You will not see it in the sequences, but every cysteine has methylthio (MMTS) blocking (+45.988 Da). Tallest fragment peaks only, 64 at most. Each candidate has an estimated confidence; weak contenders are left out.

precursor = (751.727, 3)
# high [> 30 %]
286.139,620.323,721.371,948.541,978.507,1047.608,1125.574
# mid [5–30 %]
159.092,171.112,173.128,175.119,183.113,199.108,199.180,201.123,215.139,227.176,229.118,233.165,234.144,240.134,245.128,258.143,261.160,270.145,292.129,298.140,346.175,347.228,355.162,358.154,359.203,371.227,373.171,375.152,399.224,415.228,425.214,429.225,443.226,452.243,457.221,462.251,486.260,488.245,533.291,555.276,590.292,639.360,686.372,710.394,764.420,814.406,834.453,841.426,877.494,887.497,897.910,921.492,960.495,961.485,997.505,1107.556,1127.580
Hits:
1. GLDLSSIGAGSGLFGSITSADLSK (confidence 99%)
Modifications: none
Calculated mass: 2252.1536 Da
Explained intensity: 61%
Backbone bonds with an ion: 14 of 23
Protein's organism: Diaphorina citri
Observed mass: 2252.159 Da
Order not shown by the fragments: G1-L2, S5-I7, G8-L13, S23-K24
Annotated peaks: {"721.371": "y7", "978.507": "y10", "286.139": "b3", "1125.574": "y11", "620.323": "y6", "921.492": "y9", "171.112": "b2", "834.453": "y8", "201.123": "internal LS", "234.144": "y2", "173.128": "internal LS-CO", "533.291": "y5", "399.224": "b4", "347.228": "y3", "233.165": "internal LF-CO", "229.118": "internal LD", "960.495": "y10-H2O", "462.251": "y4", "371.227": "a4", "258.143": "a3", "375.152": "internal TSAD", "261.160": "internal LF", "961.485": "y10-NH3", "452.243": "y9-H2O^2+", "686.372": "b7", "215.139": "internal IT", "555.276": "b6-H2O", "183.113": "internal LS-H2O", "292.129": "internal FGS", "1107.556": "y11-H2O"}

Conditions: Species sampled: Diaphorina citri. enzyme=trypsin. These spectra were measured on Q Exactive.